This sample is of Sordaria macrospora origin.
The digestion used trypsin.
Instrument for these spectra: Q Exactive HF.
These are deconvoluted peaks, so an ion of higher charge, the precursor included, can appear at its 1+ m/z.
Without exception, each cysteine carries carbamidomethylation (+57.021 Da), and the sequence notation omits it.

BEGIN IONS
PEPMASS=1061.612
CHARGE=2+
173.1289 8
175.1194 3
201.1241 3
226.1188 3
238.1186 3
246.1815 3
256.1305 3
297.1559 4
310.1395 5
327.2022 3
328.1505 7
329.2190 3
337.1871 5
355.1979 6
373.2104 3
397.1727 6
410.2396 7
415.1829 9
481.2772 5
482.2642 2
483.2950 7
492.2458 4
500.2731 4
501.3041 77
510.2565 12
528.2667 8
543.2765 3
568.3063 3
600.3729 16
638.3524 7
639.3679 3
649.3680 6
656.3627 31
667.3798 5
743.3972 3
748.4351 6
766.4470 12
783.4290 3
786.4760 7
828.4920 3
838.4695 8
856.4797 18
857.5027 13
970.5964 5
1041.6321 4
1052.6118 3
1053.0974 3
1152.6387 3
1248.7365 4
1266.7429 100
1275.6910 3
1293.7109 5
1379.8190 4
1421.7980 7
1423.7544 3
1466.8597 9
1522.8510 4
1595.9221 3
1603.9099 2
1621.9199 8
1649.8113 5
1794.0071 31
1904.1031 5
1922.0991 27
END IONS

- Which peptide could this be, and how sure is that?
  {"TVKPTESIPQAIASVVPGTVK": "99%"}

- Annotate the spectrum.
  * 173.1289 = a2
* 201.1241 = b2
* 226.1188 = int(PQ)
* 238.1186 = int(PGT-H2O)
* 246.1815 = y2
* 256.1305 = int(PGT)
* 297.1559 = int(PQA)
* 310.1395 = int(PTE-H2O)
* 327.2022 = int(KPT)
* 328.1505 = int(PTE)
* 329.2190 = b3
* 355.1979 = int(VPGT)
* 410.2396 = int(IPQA)
* 415.1829 = int(PTES)
* 481.2772 = int(PQAIA)
* 483.2950 = y5-H2O
* 501.3041 = y5
* 528.2667 = int(PTESI)
* 568.3063 = b11-NH3++
* 600.3729 = y6
* 638.3524 = b6-H2O
* 656.3627 = b6
* 743.3972 = b7
* 786.4760 = y8
* 838.4695 = b8-H2O
* 856.4797 = b8
* 857.5027 = y9
* 970.5964 = y10
* 1041.6321 = y11
* 1052.6118 = precursor-H2O++
* 1053.0974 = precursor-NH3++
* 1152.6387 = b11
* 1248.7365 = y13-H2O
* 1266.7429 = y13
* 1379.8190 = y14
* 1466.8597 = y15
* 1522.8510 = b15
* 1603.9099 = b16-H2O
* 1621.9199 = b16
* 1794.0071 = y18
* 1904.1031 = y19-H2O
* 1922.0991 = y19

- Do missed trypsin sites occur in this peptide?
  No.